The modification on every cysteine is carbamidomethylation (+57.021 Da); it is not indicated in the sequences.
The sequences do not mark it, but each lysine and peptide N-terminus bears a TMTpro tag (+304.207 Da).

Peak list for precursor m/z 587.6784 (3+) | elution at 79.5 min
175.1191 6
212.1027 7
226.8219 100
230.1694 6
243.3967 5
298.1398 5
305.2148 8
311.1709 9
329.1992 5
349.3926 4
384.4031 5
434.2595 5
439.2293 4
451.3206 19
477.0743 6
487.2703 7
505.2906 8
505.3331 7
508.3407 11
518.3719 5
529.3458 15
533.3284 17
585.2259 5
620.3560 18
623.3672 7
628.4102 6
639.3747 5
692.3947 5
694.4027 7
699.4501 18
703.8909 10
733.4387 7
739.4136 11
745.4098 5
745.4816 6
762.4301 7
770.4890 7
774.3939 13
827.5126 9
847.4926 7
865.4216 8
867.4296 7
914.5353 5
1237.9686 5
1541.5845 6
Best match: EVSLNSGAAVLAGLR
Est. probability: 99%
PTMs: only the fixed ones | Elemental formula: C70[13C]7H134N20[15N]2O24 | Calculated mass: 1760.0117 Da | Share of listed intensity explained: 30% | Backbone bonds with an ion: 11 of 14 | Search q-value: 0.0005
Matched peaks:
175.1191 6 = y1
212.1027 7 = unknown
226.8219 100 = unknown
230.1694 6 = unknown
243.3967 5 = unknown
298.1398 5 = unknown
305.2148 8 = tag ion
311.1709 9 = unknown
329.1992 5 = unknown
349.3926 4 = unknown
384.4031 5 = unknown
434.2595 5 = b1
439.2293 4 = unknown
451.3206 19 = unknown
477.0743 6 = unknown
487.2703 7 = unknown
505.2906 8 = unknown
505.3331 7 = a2
508.3407 11 = unknown
518.3719 5 = unknown
529.3458 15 = y5
533.3284 17 = b2
585.2259 5 = unknown
620.3560 18 = b3
623.3672 7 = unknown
628.4102 6 = y6
639.3747 5 = unknown
692.3947 5 = unknown
694.4027 7 = unknown
699.4501 18 = y7
703.8909 10 = unknown
733.4387 7 = b4
739.4136 11 = unknown
745.4098 5 = unknown
745.4816 6 = unknown
762.4301 7 = unknown
770.4890 7 = y8
774.3939 13 = unknown
827.5126 9 = y9
847.4926 7 = b5
865.4216 8 = unknown
867.4296 7 = unknown
914.5353 5 = y10
1237.9686 5 = unknown
1541.5845 6 = unknown

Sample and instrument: Protein cleavage by trypsin. The spectra were recorded on Orbitrap Fusion Lumos.